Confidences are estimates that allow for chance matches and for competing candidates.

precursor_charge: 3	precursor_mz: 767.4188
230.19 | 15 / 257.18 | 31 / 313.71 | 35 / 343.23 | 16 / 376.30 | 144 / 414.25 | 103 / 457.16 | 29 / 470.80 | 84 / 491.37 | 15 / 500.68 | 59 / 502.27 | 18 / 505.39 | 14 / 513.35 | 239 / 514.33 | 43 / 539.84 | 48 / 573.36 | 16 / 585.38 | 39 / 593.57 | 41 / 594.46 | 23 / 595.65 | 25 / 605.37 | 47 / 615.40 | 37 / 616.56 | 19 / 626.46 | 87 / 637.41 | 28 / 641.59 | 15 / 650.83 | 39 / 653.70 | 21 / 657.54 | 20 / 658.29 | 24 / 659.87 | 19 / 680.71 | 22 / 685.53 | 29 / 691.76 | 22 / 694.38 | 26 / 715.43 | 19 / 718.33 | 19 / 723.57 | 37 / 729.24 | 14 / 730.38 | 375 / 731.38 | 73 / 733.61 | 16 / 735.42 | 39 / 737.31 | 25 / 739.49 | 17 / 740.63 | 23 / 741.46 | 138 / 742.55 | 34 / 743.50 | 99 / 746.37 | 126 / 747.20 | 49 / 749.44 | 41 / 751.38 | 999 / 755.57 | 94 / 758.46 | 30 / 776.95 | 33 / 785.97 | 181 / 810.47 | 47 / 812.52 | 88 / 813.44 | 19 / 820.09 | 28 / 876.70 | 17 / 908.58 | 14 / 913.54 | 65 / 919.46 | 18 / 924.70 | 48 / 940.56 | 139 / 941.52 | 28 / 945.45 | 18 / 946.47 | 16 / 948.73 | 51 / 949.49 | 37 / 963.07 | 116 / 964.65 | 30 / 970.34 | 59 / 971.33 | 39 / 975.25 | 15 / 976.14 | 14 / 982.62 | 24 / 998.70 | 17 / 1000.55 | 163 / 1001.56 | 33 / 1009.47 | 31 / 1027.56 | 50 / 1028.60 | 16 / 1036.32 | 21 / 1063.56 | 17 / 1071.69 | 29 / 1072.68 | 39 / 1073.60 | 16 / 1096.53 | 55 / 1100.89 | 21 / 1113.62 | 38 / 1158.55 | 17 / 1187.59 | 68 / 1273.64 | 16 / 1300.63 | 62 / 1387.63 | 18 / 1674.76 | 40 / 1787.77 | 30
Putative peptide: [TMT6plex]-TGNLDPLSC[Carbamidomethyl]ISTADLHK[TMT6plex]
Reliability: 99%
Competing matches: nothing close
Mods: a TMT 6/10/11-plex tag on the N-terminus, carbamidomethylation on C9 and a TMT 6/10/11-plex tag on K17; Theoretical neutral mass: 2299.2248 Da; Error: +4.3 ppm; Cleavages seen: 14 of 16; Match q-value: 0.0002; Observed mass: 2299.235 Da
Peak labels: 257.18 is y2++, 313.71 is y3++, 376.30 is y1, 414.25 is b6++, 470.80 is b7++, 502.27 is b3, 513.35 is y2, 585.38 is b9-H2O++, 615.40 is b4, 616.56 is b4 13C, 626.46 is y3, 637.41 is y9++, 650.83 is b10++, 685.53 is b11-H2O++, 694.38 is b11++, 730.38 is b5, 731.38 is b5 13C, 741.46 is y4, 742.55 is y4 13C, 776.95 is y12-H2O++, 785.97 is y12++, 810.47 is b6-NH3, 812.52 is y5, 813.44 is y5 13C, 913.54 is y6, 940.56 is b7, 941.52 is b7 13C, 963.07 is b16++, 982.62 is y7-H2O, 1000.55 is y7, 1001.56 is y7 13C, 1027.56 is b8, 1028.60 is b8 13C, 1113.62 is y8, 1187.59 is b9, 1273.64 is y9, 1300.63 is b10, 1674.76 is b14, 1787.77 is b15

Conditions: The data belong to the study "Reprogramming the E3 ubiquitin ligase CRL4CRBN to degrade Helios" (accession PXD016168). Taxonomy: Homo sapiens. Peptides were produced with trypsin as the protease. Instrument: Orbitrap Fusion Lumos; fragmentation: CID. The fragment scans are low resolution (about ±0.5 m/z).